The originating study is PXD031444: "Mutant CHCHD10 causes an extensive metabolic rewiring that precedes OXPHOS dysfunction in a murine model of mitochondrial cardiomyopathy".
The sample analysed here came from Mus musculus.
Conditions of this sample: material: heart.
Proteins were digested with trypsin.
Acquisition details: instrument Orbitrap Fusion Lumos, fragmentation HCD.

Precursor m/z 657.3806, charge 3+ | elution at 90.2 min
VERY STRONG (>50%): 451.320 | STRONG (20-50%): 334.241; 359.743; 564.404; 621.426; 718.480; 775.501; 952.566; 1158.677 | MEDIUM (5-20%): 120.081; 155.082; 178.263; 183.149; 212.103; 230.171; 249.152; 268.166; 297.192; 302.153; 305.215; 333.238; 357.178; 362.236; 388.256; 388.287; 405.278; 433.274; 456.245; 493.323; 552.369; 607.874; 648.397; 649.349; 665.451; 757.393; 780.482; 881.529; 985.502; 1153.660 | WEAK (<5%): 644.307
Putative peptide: MGLVDQLVEPLGPGIK[+304.2071], probability 0.99
Elemental formula: C83[13C]7H153N19[15N]2O25S
Mass error: -2.2 ppm
Bonds covered: 9 of 15
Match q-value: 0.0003
Species: Mus musculus
Neutral mass: 1969.120 Da
Order not shown by the fragments: M1-L3, V4-Q6, V8-E9, P10-L11
Fragment ions: 155.082 = int GP, 212.103 = int GPG, 268.166 = int PLG, 302.153 = b3, 305.215 = tag ion, 357.178 = int DQL, 359.743 = y4++, 388.256 = y5++, 451.320 = y1, 456.245 = int LVDQ, 493.323 = y7++, 564.404 = y2, 621.426 = y3, 644.307 = b6, 718.480 = y4, 757.393 = b7, 775.501 = y5, 985.502 = b9